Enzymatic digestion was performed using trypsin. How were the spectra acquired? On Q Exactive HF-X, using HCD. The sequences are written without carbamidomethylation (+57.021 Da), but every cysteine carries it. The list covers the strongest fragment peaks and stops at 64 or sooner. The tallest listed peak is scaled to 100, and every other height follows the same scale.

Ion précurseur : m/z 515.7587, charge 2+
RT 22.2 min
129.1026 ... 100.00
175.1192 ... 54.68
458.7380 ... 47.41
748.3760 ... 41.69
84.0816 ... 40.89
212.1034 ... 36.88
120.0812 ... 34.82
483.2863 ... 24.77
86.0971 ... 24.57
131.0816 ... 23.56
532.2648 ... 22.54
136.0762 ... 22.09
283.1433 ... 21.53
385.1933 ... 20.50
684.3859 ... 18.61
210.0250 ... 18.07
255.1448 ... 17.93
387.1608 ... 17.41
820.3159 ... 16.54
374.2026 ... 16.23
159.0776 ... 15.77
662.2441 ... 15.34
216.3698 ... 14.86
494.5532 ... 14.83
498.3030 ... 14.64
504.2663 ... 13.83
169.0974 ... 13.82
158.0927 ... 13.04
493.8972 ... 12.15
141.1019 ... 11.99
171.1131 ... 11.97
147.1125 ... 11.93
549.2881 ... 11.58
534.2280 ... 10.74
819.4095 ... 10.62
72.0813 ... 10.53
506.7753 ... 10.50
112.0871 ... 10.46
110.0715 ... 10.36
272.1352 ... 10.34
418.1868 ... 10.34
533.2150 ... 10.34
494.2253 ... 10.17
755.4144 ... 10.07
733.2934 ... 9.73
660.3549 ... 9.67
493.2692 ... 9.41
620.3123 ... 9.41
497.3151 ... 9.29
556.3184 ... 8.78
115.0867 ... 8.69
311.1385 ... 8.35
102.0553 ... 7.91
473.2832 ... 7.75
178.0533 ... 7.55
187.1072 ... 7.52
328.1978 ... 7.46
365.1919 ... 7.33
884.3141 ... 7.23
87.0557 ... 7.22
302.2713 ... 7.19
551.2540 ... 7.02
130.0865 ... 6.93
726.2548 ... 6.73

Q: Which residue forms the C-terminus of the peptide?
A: R, arginine.

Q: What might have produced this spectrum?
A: GGPAGAM(+15.99)VAQR
Confidence: secure

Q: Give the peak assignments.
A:
ion	m/z
y(1)	175.1192
y(9)^2	458.7380
y(7)	748.3760
b(3)	212.1034
b(4)	283.1433
a(4)	255.1448
y(1)-NH3	158.0927
y(8)	819.4095
imm(V)	72.0813
imm(R-NH3)	112.0871
y(8)-CH4SO	755.4144
y(5)	620.3123
y(5)-CH4SO	556.3184
y(4)	473.2832
a(2)	87.0557